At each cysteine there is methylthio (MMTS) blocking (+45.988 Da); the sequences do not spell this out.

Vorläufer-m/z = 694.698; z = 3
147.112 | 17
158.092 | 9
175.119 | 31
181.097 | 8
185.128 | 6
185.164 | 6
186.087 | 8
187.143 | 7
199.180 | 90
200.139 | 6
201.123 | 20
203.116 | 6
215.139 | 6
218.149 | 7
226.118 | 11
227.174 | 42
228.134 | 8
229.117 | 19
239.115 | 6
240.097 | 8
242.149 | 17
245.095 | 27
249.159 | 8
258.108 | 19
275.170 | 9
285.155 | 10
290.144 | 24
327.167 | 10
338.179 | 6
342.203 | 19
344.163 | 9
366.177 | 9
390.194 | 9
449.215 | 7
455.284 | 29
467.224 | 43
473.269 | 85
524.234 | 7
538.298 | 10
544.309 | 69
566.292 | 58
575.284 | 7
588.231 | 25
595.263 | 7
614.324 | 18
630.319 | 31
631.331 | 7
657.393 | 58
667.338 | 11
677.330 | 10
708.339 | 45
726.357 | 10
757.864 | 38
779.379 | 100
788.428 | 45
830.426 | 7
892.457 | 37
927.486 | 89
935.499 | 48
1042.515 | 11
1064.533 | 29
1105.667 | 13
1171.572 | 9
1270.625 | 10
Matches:
1) LILDIPM[Oxidation]VEDPSLPKDDR | high
Modifications: oxidation on M7 | Calculated mass: 2081.0715 Da | Taxon: Saccharomyces cerevisiae | Precursor neutral mass: 2081.072 Da | Stretches of unproven order: L3-D4, P6-M7, S12-L13, P14-D16
Peak labels:
147.112 | 17 <?>
158.092 | 9 <y1-NH3>
175.119 | 31 <y1>
181.097 | 8 <?>
185.128 | 6 <?>
185.164 | 6 <?>
186.087 | 8 <?>
187.143 | 7 <?>
199.180 | 90 <a2>
200.139 | 6 <?>
201.123 | 20 <?>
203.116 | 6 <?>
215.139 | 6 <?>
218.149 | 7 <?>
226.118 | 11 <?>
227.174 | 42 <b2>
228.134 | 8 <?>
229.117 | 19 <?>
239.115 | 6 <?>
240.097 | 8 <?>
242.149 | 17 <?>
245.095 | 27 <?>
249.159 | 8 <?>
258.108 | 19 <?>
275.170 | 9 <?>
285.155 | 10 <?>
290.144 | 24 <y2>
327.167 | 10 <?>
338.179 | 6 <?>
342.203 | 19 <int(ILD)>
344.163 | 9 <int(PM[Oxidation]V)>
366.177 | 9 <?>
390.194 | 9 <?>
449.215 | 7 <?>
455.284 | 29 <b4>
467.224 | 43 <?>
473.269 | 85 <?>
524.234 | 7 <?>
538.298 | 10 <?>
544.309 | 69 <?>
566.292 | 58 <?>
575.284 | 7 <?>
588.231 | 25 <int(PM[Oxidation]VED)>
595.263 | 7 <?>
614.324 | 18 <?>
630.319 | 31 <y5>
631.331 | 7 <?>
657.393 | 58 <?>
667.338 | 11 <?>
677.330 | 10 <?>
708.339 | 45 <?>
726.357 | 10 <?>
757.864 | 38 <y13++>
779.379 | 100 <?>
788.428 | 45 <?>
830.426 | 7 <y7>
892.457 | 37 <?>
927.486 | 89 <y8>
935.499 | 48 <?>
1042.515 | 11 <y9>
1064.533 | 29 <?>
1105.667 | 13 <?>
1171.572 | 9 <y10>
1270.625 | 10 <y11>

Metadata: Sampled organism(s): Saccharomyces cerevisiae. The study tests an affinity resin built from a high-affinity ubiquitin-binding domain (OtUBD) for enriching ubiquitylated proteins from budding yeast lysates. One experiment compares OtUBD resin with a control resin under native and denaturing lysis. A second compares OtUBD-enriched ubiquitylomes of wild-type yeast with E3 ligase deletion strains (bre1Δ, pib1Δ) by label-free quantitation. Conditions of this sample: material: whole cell lysate, affinity pulldown eluate; medium: YPD; time: mid-exponential phase. Protease used: trypsin. Measurements were performed with Q Exactive as the instrument.